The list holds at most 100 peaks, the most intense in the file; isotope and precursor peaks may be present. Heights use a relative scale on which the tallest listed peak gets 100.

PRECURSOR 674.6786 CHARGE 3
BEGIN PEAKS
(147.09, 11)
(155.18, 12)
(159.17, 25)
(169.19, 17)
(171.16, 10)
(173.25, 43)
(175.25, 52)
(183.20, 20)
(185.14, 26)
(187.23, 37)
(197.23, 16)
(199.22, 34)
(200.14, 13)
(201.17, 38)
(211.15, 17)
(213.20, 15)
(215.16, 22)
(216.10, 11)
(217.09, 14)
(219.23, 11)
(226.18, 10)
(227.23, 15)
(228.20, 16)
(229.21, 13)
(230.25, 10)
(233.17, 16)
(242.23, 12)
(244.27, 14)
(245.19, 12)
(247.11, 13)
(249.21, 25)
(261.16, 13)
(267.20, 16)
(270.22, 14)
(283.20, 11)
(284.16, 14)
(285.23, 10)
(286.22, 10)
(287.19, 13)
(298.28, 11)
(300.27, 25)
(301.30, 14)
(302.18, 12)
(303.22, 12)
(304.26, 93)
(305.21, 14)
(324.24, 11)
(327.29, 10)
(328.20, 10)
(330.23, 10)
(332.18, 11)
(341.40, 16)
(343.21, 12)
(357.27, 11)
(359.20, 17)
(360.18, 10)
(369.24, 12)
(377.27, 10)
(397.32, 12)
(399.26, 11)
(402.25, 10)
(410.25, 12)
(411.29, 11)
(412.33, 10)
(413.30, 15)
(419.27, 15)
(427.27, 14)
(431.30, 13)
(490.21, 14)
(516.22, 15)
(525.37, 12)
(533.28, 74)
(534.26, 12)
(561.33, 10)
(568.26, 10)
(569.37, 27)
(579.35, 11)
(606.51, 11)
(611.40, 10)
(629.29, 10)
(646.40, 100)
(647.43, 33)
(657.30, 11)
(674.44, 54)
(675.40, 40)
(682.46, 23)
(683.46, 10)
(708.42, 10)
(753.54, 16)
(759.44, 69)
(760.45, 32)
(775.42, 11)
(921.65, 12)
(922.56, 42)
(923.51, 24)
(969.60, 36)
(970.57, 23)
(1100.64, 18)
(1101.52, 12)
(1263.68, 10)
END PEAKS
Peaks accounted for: 175.25 y1 +R, 304.26 y2 +E, 419.27 y3 +D, 533.28 y4 +N, 267.20 y4(2+), 646.40 y5 +I, 759.44 y6 +L, 922.56 y7 +Y, 359.20 b3 +KTE, 569.37 b5 +PI, 682.46 b6 +I, 753.54 b7 +A, 377.27 b7(2+), 969.60 b9 +TD, 1100.64 b10 +M, 1263.68 b11 +Y, 287.19 y2-17, 402.25 y3-17, 213.20 b2-17, 534.26 y4 iso1, 647.43 y5 iso1, 683.46 b6 iso1, 760.45 y6 iso1, 923.51 y7 iso1, 970.57 b9 iso1, 1101.52 b10 iso1
Hits:
  KTEPIIATDMYLINDER, probability 0.99
PTMs: none
Monoisotopic mass: 2021.0139 Da
Explained intensity: 41%
Precursor neutral mass: 2021.014 Da

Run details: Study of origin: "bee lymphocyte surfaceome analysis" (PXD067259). The sample was taken from Apis mellifera. Hemolymph hemocytes pelleted, washed with EDTA-DPBS or EDTA-ABC, cell-surface shaving with trypsin 1 h at 37°C, supernatant further digested 16 h, Omix tip cleanup; nano LC (uPAC column) on Orbitrap Exploris 240, 60 min DDA shotgun. Sample conditions: material: hemocytes; extract: cell-surface tryptic shaving peptides. The protease used was trypsin. Instrument and fragmentation method: Orbitrap Exploris 240, HCD. Fragment masses are of low resolution, good to about 0.5 m/z.